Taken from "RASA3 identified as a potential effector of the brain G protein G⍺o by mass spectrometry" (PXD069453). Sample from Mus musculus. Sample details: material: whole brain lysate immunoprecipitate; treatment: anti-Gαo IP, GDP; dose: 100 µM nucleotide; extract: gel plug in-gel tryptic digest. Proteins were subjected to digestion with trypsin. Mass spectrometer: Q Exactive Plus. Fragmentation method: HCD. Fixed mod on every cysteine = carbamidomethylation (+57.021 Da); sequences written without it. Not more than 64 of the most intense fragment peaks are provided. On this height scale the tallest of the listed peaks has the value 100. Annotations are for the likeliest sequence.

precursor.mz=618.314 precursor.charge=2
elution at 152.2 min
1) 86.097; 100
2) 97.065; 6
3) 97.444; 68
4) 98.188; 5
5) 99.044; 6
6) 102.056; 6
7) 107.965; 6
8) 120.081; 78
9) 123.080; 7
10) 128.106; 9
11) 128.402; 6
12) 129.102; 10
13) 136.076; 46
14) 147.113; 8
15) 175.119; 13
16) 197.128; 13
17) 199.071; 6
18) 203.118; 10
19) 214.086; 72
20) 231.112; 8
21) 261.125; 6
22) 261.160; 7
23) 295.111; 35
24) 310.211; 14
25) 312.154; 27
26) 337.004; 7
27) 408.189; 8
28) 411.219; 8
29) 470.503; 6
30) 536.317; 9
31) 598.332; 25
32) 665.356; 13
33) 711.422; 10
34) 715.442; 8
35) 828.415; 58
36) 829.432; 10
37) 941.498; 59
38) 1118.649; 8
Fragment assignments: 86.097 is imm L/I | 102.056 is imm E | 120.081 is imm F | 136.076 is imm Y | 175.119 is y1 | 231.112 is b2-CH4SO | 261.125 is internal M(ox)I | 295.111 is b2 | 408.189 is b3 | 536.317 is y4 | 665.356 is y5 | 828.415 is y6 | 941.498 is y7
Peptide call: FM(ox)IYELFTR (0.90)
Modified residues: oxidation on M2
Elemental formula: C59H86N12O15S
Theoretical neutral mass: 1234.6056 Da
Share of listed intensity explained: 55%
Bonds covered: 5 of 8
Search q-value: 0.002
Source protein: Dual specificity calcium/calmodulin-dependent 3',5'-cyclic nucleotide phosphodiesterase 1A (Pde1a, Q61481)
Residues: 178-186
Order not shown by the fragments: F1-M2, L6-T8